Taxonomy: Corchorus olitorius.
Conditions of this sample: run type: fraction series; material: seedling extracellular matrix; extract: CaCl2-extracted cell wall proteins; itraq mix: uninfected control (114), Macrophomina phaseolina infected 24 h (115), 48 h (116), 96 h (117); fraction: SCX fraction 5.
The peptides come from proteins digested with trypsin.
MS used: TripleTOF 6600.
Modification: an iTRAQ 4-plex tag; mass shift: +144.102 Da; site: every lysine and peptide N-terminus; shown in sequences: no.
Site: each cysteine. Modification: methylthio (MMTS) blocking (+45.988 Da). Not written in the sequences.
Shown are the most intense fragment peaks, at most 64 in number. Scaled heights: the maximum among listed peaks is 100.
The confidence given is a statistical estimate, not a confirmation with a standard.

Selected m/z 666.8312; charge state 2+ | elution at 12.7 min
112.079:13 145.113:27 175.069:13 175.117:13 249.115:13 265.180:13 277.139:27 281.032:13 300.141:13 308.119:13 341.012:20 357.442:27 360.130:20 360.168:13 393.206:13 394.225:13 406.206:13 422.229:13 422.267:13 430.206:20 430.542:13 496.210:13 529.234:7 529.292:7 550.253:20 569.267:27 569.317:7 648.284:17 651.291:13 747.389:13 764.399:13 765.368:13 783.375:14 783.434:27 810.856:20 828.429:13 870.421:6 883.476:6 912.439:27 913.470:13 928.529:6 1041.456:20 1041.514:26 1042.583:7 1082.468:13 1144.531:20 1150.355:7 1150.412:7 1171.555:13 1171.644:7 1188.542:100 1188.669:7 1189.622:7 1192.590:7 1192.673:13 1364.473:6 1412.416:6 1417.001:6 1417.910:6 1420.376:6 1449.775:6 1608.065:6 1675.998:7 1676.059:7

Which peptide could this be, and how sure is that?
FEETLYGSSR
Confidence in the match: 99%
Other candidates: nothing close

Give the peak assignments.
ion	m/z
y1	175.117
y4	406.206
y5	569.267
y7	783.375
y8	912.439
y9	1041.456
b3	550.253
b4	651.291
b5	764.399
y7-H2O	765.368

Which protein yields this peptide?
Sedoheptulose-1,7-bisphosphatase, chloroplastic (COLO4_25669, A0A1R3I0N1), residues 373 to 382.